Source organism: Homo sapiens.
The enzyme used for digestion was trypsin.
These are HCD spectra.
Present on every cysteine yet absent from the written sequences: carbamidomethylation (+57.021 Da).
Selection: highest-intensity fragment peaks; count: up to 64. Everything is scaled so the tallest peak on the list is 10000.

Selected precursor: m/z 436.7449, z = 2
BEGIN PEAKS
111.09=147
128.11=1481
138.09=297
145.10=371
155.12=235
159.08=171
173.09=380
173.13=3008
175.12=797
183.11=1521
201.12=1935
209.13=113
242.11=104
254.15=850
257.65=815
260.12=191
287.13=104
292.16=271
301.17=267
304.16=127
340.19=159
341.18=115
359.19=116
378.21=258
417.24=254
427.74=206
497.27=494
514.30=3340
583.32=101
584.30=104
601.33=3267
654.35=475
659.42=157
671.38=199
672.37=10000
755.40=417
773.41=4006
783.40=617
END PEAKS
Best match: VTASPLQ[+0.9840]R
Conf.: 99%
Alternatives: none in contention
Modified residues: deamidation on Q7 | Monoisotopic mass: 871.4763 Da | Precursor mass error: -1.2 ppm | Bonds covered: 7 of 7 | From protein: Peroxisomal 2,4-dienoyl-CoA reductase [(3E)-enoyl-CoA-producing] (DECR2, Q9NUI1) | Protein positions: 231-238 | Taxon: Homo sapiens | Residues whose order the peaks leave open: none
Peak identities: 145.10 internal-TA-CO; 159.08 internal-AS; 173.09 internal-TA; 173.13 a2; 175.12 y1; 183.11 b2-H2O; 201.12 b2; 242.11 internal-TAS-H2O; 254.15 b3-H2O; 257.65 y4^2; 260.12 internal-TAS; 287.13 y2-NH3; 292.16 y5-H2O^2; 301.17 y5^2; 304.16 y2; 340.19 internal-PLQ[+0.9840]; 341.18 b4-H2O; 359.19 b4; 378.21 y7-H2O^2; 417.24 y3; 427.74 precursor-H2O^2; 497.27 y4-NH3; 514.30 y4; 583.32 y5-H2O; 601.33 y5; 654.35 y6-H2O; 672.37 y6; 755.40 y7-H2O; 773.41 y7